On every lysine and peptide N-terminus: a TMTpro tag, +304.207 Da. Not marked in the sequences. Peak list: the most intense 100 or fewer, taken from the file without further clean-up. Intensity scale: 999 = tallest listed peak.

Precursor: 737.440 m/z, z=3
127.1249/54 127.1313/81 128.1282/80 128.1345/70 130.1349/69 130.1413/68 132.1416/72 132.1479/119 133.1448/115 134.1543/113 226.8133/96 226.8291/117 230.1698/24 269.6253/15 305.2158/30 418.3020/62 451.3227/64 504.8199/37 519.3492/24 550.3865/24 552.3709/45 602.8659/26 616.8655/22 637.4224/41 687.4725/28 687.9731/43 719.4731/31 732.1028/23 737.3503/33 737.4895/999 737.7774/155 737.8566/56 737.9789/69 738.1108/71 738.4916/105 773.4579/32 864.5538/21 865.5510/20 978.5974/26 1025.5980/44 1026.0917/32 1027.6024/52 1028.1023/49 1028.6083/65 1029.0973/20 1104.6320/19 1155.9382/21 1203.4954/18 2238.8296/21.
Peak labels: 451.3227 [y1], 550.3865 [y2], 637.4224 [y3], 864.5538 [y6], 978.5974 [y7], 504.8199 [b4++], 616.8655 [b6++], 305.2158 [tag ion], 127.1249 [tag reporter], 127.1313 [tag reporter], 128.1282 [tag reporter], 128.1345 [tag reporter], 130.1349 [tag reporter], 130.1413 [tag reporter], 132.1416 [tag reporter], 132.1479 [tag reporter], 133.1448 [tag reporter], 134.1543 [tag reporter], 865.5510 [y6 isotope]
Candidates, best first: {"KVGDSHNGGISVK": "high"}
Calculated monoisotopic mass: 2209.3001 Da
Intensity explained: 32%
Cleavages seen: 6 of 12
Neutral mass: 2209.298 Da

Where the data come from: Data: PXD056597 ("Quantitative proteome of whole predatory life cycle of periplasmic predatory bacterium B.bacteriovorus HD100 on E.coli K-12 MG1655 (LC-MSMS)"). Sampled organism(s): Bdellovibrio bacteriovorus HD100. Sample conditions: strain: HD100 and K-12 MG1655; material: cell pellet; genotype: wild type; medium: Ca/HEPES buffer. Peptides were produced with trypsin as the protease. The mass spectrometer used for acquisition was Orbitrap Fusion Lumos.